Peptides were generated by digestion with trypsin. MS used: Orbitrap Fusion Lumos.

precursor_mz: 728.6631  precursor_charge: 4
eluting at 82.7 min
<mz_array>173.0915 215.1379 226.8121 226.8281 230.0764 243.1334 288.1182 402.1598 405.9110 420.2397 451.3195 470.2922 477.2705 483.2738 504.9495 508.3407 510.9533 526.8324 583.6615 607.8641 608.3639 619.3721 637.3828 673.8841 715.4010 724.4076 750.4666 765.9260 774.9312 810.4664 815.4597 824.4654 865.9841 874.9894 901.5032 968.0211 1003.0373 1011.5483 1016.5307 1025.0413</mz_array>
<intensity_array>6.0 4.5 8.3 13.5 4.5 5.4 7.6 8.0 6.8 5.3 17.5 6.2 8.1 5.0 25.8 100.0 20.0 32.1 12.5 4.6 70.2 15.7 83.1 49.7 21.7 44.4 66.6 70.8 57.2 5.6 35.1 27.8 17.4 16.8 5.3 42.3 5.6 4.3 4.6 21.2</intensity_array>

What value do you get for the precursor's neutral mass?
2910.623 Da, the result of (m/z minus 1.00728) times 4.

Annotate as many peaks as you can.
y2	508.3407
y3	637.3828
b8-H2O++	765.9260
b5++	608.3639
y4	750.4666
b8++	774.9312
b6++	673.8841
b7++	724.4076
b12++	968.0211
b9-H2O++	815.4597
b4++	526.8324
b9++	824.4654
b7-H2O++	715.4010
b13++	1025.0413
y1	451.3195
b10-H2O++	865.9841
b10++	874.9894
y3-H2O	619.3721
internal-TADN	402.1598
internal-TAD	288.1182
b3++	470.2922
internal-TA	173.0915
internal-LE	243.1334
b11-H2O++	901.5032
b1	420.2397
b13-NH3++	1016.5307
internal-LE-CO	215.1379
internal-DN	230.0764

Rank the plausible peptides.
(tmtpro)-DK(tmtpro)SLYMTTVTADNILEGK(tmtpro)
Assignment confidence: very high, 99%
Runners-up: none found

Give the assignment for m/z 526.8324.
m/z 526.8324 is identified as b4++, representing the first 4 residues (DKSL), charge 2+.

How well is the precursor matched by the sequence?
The expected m/z is 728.6621, making the error +1.3 ppm.

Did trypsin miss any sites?
The number of missed sites is 1: after K2.

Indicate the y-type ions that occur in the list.
y1, y2, y3 and y4.